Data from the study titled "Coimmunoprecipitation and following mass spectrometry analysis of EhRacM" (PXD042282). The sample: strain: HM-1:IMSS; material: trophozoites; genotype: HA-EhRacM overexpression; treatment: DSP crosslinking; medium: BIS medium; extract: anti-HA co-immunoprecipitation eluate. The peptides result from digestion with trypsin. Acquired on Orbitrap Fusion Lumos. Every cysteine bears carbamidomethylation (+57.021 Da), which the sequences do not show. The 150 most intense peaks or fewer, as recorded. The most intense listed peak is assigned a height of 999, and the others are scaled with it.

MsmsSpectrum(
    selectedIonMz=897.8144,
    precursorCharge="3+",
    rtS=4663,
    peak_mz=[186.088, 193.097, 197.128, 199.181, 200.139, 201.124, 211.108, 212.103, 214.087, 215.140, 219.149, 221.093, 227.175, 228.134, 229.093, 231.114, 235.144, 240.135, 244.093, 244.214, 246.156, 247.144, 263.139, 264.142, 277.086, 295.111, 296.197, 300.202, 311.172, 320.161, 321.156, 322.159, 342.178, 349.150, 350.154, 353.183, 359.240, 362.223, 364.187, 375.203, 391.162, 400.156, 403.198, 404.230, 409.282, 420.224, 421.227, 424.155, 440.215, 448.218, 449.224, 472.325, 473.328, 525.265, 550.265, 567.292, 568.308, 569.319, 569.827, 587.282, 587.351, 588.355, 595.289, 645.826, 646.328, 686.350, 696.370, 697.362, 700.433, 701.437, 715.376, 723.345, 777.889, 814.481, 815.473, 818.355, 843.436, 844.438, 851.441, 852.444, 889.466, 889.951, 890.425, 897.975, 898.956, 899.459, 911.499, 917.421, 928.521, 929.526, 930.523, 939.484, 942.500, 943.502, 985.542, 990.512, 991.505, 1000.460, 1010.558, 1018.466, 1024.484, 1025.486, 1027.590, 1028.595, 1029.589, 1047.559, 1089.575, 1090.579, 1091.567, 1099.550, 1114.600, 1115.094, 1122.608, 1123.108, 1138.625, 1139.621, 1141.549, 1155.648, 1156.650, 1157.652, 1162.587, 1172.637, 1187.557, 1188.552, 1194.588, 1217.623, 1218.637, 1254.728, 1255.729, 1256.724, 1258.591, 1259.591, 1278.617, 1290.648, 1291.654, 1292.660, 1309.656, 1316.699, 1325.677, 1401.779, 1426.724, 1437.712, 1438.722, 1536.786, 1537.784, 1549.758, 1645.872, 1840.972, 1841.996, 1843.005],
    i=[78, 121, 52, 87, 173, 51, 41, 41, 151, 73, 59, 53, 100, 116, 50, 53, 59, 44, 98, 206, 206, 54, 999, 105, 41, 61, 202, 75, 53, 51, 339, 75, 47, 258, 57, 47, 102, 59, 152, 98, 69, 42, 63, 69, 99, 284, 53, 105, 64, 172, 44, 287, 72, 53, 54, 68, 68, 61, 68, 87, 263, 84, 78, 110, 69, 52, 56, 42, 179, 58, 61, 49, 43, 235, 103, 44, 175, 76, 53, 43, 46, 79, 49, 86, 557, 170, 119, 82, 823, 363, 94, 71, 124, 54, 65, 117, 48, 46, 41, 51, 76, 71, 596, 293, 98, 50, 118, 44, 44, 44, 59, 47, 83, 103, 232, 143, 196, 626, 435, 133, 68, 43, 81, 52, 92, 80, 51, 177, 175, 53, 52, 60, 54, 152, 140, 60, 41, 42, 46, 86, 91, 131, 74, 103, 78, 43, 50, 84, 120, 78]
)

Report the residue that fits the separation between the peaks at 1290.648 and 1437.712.
The two peaks differ by 147.064; this matches phenylalanine (F), residue mass 147.068.

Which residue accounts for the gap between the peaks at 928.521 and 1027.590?
The gap equals 99.069 and corresponds to valine (V), which has a residue mass of 99.068.

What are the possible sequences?
GAGYVFGAKPVNEFVQVNNIDLIAR, probability 99%

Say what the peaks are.
263.14 = int YV, 928.52 = y8, 1155.65 = y10, 1027.59 = y9, 1156.65 = y10 M+1, 929.53 = y8 M+1, 321.16 = a4, 1028.60 = y9 M+1, 472.33 = y4, 420.22 = a5, 587.35 = y5, 349.15 = b4, 814.48 = y7, 1138.63 = y10-NH3, 246.16 = y2, 700.43 = y6, 1254.73 = y11, 1255.73 = y11 M+1, 200.14 = int AK, 448.22 = b5, 1290.65 = b13, 1139.62 = y10-NH3 M+1, 1291.65 = b13 M+1, 1157.65 = y10 M+2, 1437.71 = b14, 193.10 = int GY-CO, 911.50 = y8-NH3, 228.13 = int VQ, 645.83 = b13++, 264.14 = int YV M+1, 1123.11 = y20++ M+1, 1536.79 = b15, 359.24 = y3, 227.18 = int LI, 375.20 = int FVQ, 244.09 = int NE, 1029.59 = y9 M+2, 930.52 = y8 M+2, 199.18 = int LI-CO, 587.28 = int PVNEF, 1401.78 = y12, 1840.97 = y16, 588.36 = y5 M+1, 1122.61 = y20++, 186.09 = b3, 595.29 = b6, 1537.78 = b15 M+1, 322.16 = a4 M+1, 1438.72 = b14 M+1, 473.33 = y4 M+1, 939.48 = b18++, 391.16 = int NEF, 646.33 = b13++ M+1, 404.23 = int FGAK, 567.29 = a6, 440.22 = int PVNE, 569.32 = y10-H2O++, 1292.66 = b13 M+2, 235.14 = int YV-CO, 219.15 = int VF-CO, 701.44 = y6 M+1, 350.15 = b4 M+1, 247.14 = int VF, 221.09 = int GY, 851.44 = b9, 421.23 = a5 M+1, 311.17 = int PVN, 1256.72 = y11 M+2, 197.13 = int PV, 686.35 = int PVNEFV, 320.16 = int GYV, 1047.56 = b11, 229.09 = int NN, 723.35 = b8, 342.18 = int QVN, 449.22 = b5 M+1, 852.44 = b9 M+1, 1010.56 = y9-NH3

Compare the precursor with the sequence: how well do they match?
Error in ppm: +1.2 (calculated m/z 897.8133).

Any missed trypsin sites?
Missed sites: 0.

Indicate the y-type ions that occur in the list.
y2, y3, y4, y5, y6, y7, y8, y9, y10, y11, y12, y16 and y20.